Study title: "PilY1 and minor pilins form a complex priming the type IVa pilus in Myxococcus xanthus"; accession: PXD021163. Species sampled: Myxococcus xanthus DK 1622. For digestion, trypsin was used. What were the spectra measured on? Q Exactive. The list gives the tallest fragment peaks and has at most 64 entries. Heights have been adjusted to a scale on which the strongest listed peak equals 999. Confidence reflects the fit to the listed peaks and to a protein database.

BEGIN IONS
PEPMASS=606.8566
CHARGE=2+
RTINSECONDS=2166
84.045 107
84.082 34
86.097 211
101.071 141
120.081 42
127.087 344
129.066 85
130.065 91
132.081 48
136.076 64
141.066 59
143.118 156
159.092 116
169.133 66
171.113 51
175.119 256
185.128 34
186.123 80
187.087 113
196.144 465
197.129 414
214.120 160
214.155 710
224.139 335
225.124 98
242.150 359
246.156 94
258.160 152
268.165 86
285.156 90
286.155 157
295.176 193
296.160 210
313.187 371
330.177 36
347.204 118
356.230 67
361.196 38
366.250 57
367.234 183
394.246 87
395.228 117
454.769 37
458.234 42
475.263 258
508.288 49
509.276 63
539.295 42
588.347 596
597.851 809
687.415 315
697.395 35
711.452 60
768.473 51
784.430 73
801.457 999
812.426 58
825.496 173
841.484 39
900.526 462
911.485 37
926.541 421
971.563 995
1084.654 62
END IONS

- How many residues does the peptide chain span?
  The peptide is 11 residues long.

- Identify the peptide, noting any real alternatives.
  QLAVNVLQTAR
Conf.: high, 99%

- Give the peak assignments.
  175.119,y1
246.156,y2
347.204,y3
475.263,y4
588.347,y5
687.415,y6
801.457,y7
900.526,y8
971.563,y9
1084.654,y10
242.150,b2
313.187,b3
330.177,y3-NH3
458.234,y4-NH3
784.430,y7-NH3
224.139,b2-H2O
225.124,b2-NH3
295.176,b3-H2O
296.160,b3-NH3
394.246,b4-H2O
395.228,b4-NH3
508.288,b5-H2O
509.276,b5-NH3
101.071,a1
214.155,a2
597.851,precursor-H2O++
143.118,int. AV-CO
171.113,int. AV
185.128,int. LA
186.123,int. VN-CO
214.120,int. VN
285.156,int. AVN
84.045,Q-NH3 immonium
86.097,L/I immonium

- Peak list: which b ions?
  b2 and b3.

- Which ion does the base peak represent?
  The peak at m/z 801.457 is the ion y7, which here means the last 7 residues (NVLQTAR), charge 1+.

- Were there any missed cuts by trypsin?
  No site was missed.

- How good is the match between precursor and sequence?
  Since the calculated m/z is 606.8566, the error works out to 0.0 ppm.